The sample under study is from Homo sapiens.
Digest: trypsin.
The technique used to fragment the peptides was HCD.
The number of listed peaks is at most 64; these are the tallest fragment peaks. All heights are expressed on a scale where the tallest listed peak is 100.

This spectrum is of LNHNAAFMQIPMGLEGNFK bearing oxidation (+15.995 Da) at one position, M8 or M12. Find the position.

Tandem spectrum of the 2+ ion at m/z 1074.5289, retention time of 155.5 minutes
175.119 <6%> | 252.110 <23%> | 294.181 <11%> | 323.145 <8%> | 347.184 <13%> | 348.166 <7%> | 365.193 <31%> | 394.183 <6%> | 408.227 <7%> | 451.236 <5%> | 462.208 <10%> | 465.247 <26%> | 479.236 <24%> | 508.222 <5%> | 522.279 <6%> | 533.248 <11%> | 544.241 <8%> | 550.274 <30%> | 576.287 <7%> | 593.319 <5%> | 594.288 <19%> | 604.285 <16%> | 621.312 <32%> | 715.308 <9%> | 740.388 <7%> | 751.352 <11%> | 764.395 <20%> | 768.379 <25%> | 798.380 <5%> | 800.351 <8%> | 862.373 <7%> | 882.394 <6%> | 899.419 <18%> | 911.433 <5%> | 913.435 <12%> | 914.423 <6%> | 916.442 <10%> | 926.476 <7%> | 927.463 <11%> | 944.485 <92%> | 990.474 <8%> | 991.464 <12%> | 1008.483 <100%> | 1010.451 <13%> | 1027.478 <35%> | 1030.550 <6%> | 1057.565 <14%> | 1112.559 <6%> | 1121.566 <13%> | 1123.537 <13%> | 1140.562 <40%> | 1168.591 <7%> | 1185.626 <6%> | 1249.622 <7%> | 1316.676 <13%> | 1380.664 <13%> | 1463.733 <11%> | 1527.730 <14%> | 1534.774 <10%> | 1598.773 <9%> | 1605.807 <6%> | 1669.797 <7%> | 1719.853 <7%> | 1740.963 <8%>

The site of modification is M12; the peptide is LNHNAAFMQIPM(+15.99)GLEGNFK. Localization to M12 is in line with y(9) at 1008.483, b(9) at 1027.478 and b(10) at 1140.562; localization to M8 is not.

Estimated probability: 98%
Marked peaks: 252.110 internal-NH, 294.181 y(2), 323.145 internal-HNA, 347.184 b(3)-H2O, 348.166 b(3)-NH3, 365.193 b(3), 394.183 internal-HNAA, 408.227 y(3), 462.208 b(4)-NH3, 465.247 y(4), 479.236 b(4), 522.279 a(5), 533.248 b(5)-NH3, 544.241 internal-PM(+15.99)GLE, 550.274 b(5), 593.319 a(6), 594.288 y(5), 604.285 b(6)-NH3, 621.312 b(6), 740.388 a(7), 751.352 b(7)-NH3, 764.395 y(7), 768.379 b(7), 882.394 b(8)-NH3, 899.419 b(8), 911.433 y(8), 944.485 y(9)-CH4SO, 990.474 y(9)-H2O, 991.464 y(9)-NH3, 1008.483 y(9), 1010.451 b(9)-NH3, 1027.478 b(9), 1057.565 y(10)-CH4SO, 1121.566 y(10), 1123.537 b(10)-NH3, 1140.562 b(10), 1185.626 y(11)-CH4SO, 1249.622 y(11), 1316.676 y(12)-CH4SO, 1380.664 y(12), 1463.733 y(13)-CH4SO, 1527.730 y(13), 1534.774 y(14)-CH4SO, 1598.773 y(14), 1605.807 y(15)-CH4SO, 1669.797 y(15), 1719.853 y(16)-CH4SO